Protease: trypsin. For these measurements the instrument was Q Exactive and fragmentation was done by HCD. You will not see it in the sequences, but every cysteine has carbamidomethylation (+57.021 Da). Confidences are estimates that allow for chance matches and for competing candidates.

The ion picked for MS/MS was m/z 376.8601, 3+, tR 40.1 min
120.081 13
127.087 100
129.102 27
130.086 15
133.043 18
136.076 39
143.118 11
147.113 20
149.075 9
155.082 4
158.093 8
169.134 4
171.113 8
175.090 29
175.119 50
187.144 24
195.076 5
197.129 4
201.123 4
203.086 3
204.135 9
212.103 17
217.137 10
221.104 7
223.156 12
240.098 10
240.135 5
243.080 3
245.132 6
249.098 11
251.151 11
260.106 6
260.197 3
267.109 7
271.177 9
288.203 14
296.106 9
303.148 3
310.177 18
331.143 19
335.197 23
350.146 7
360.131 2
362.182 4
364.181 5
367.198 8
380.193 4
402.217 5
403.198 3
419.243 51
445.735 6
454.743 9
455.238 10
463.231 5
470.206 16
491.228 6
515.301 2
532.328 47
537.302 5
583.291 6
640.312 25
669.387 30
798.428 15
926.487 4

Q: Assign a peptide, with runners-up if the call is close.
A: AMQEHIMLR (0.99)

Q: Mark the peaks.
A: 175.119 y1; 288.203 y2; 419.243 y3; 532.328 y4; 669.387 y5; 335.197 y5²⁺; 798.428 y6; 926.487 y7; 203.086 b2; 331.143 b3; 158.093 y1-NH3; 271.177 y2-NH3; 402.217 y3-NH3; 515.301 y4-NH3; 454.743 y7-H2O²⁺; 455.238 y7-NH3²⁺; 175.090 a2; 303.148 a3; 362.182 int(EHI-H2O); 380.193 int(EHI)

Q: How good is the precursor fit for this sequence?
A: Error in ppm: +0.4 (calculated m/z 376.8599).

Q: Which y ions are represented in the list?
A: y1, y2, y3, y4, y5, y6 and y7.

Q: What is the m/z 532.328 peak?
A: m/z: 532.328 | Ion: y4 | Description: the last 4 residues (IMLR), charge 1+